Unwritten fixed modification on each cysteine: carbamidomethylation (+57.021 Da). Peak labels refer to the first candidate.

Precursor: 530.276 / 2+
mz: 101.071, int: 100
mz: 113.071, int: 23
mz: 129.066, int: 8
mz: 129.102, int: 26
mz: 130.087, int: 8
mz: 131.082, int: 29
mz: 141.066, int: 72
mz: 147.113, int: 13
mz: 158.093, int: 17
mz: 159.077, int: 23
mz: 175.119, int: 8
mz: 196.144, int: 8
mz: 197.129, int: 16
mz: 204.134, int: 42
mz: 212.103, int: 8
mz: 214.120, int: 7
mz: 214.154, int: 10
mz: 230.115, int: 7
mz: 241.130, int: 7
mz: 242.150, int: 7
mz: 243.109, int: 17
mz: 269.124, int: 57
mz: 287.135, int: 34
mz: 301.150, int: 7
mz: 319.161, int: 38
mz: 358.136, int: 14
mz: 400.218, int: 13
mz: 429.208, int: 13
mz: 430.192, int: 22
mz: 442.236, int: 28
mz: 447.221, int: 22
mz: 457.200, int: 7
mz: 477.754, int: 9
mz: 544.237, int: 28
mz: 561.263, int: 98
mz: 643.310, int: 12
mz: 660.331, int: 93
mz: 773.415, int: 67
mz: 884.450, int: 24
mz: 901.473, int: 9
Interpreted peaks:
147.113: y(1) +K
204.134: y(2) +G
319.161: y(3) +D
447.221: y(4) +Q
561.263: y(5) +N
660.331: y(6) +V
773.415: y(7) +L
901.473: y(8) +Q
159.077: b(2) +GT
287.135: b(3) +Q
400.218: b(4) +L
129.102: y(1)-H2O
130.087: y(1)-NH3
301.150: y(3)-H2O
429.208: y(4)-H2O
430.192: y(4)-NH3
544.237: y(5)-NH3
643.310: y(6)-NH3
884.450: y(8)-NH3
442.236: y(8)-H2O^2
141.066: b(2)-H2O
269.124: b(3)-H2O
131.082: a(2)
212.103: int(TQ-H2O)
214.120: int(VN)
214.154: int(QL-CO)
230.115: int(TQ)
242.150: int(QL)
243.109: int(NQ)
358.136: int(NQD)
101.071: imm Q
Candidate: GTQLVNQDGK
Confidence: 0.99
Monoisotopic mass: 1058.5356 Da | Cleavages seen: 8 of 9 | Protein match: Endoglucanase (egl, A0A1L6CFH7) | Location: 46-55 | Species: Bacillus amyloliquefaciens | Neutral mass: 1058.537 Da

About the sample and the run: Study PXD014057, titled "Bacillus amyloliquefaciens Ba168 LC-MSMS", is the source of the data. Organism: Bacillus amyloliquefaciens. Sample details: strain: Ba168 (CGMCC 6462); material: culture supernatant proteins; medium: inorganic nitrogen medium (glucose, ammonium sulfate); time: 72 h; extract: ammonium sulfate precipitate, tryptic digest. Proteins were subjected to digestion with trypsin. The mass spectrometer used for acquisition was Q Exactive.